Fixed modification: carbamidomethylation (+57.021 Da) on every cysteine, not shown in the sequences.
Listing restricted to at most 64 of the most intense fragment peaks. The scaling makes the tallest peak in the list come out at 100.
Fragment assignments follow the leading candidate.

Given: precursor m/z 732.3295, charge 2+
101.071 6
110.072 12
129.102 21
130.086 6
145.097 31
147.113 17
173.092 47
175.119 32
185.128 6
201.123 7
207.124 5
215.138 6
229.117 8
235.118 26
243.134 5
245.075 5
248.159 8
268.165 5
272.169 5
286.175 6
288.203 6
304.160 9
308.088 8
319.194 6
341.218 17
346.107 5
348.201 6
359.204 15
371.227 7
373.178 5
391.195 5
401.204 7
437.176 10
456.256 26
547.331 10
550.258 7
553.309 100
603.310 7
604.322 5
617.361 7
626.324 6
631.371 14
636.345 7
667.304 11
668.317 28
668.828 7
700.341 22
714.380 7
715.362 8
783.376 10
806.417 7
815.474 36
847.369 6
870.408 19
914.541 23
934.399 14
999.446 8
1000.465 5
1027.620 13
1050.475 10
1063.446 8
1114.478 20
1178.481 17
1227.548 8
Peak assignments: y1 at 175.119, y3 at 359.204, y4 at 456.256, y5 at 553.309, y6 at 700.341, y7 at 847.369, y9 at 1063.446, y10 at 1178.481, b2 at 173.092, b3 at 286.175, b4 at 401.204, y6-CH4SO at 636.345, y7-CH4SO at 783.376, y8-CH4SO at 870.408, y10-CH4SO at 1114.478, b3-H2O at 268.165, a2 at 145.097
Rank 1: TALDESM[+15.9949]M[+15.9949]PPPSR, 99%
Molecular formula: C59H98N16O23S2; Monoisotopic mass: 1462.6432 Da; Error: +0.8 ppm; Backbone bonds with an ion: 9 of 12; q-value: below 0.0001; Residues whose order the peaks leave open: T1-A2, E5-S6, P11-S12

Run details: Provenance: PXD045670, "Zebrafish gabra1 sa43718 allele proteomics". The sample comes from Danio rerio. Recorded for this sample: material: whole brain homogenate. Digestion was done with trypsin. Spectrometer: Q Exactive.